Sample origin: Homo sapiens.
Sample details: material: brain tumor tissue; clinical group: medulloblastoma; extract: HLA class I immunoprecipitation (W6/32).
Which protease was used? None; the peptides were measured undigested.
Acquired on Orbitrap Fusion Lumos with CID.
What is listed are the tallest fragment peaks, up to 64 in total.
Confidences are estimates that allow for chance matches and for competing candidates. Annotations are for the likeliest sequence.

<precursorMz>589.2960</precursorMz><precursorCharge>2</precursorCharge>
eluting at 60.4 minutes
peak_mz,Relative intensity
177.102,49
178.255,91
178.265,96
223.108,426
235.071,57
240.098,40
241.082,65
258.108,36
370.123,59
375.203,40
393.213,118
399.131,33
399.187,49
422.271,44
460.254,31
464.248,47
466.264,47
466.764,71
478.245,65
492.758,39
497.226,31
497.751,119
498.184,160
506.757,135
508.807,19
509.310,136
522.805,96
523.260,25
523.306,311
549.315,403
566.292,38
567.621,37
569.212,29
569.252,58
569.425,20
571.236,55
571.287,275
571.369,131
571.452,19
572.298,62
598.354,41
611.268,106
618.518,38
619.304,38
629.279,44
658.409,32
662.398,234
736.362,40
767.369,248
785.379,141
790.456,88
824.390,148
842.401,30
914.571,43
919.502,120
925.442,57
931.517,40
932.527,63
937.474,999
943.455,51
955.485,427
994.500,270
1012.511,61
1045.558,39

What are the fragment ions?
223.108  y2 +GF
393.213  y4 +GL
549.315  y5 +R
662.398  y6 +L
790.456  y7 +Q
919.502  y8 +E
460.254  y8++
629.279  b5
785.379  b6 +R
842.401  b7 +G
955.485  b8 +L
478.245  b8++
1012.511  b9 +G
506.757  b9++
375.203  y4-H2O
241.082  b2-H2O
370.123  b3-H2O
498.184  b4-H2O
611.268  b5-H2O
767.369  b6-H2O
824.390  b7-H2O
937.474  b8-H2O
994.500  b9-H2O
497.751  b9-H2O++
240.098  int(EQ-H2O)
258.108  int(EQ)

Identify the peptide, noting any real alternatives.
EEEQLRGLGF 99%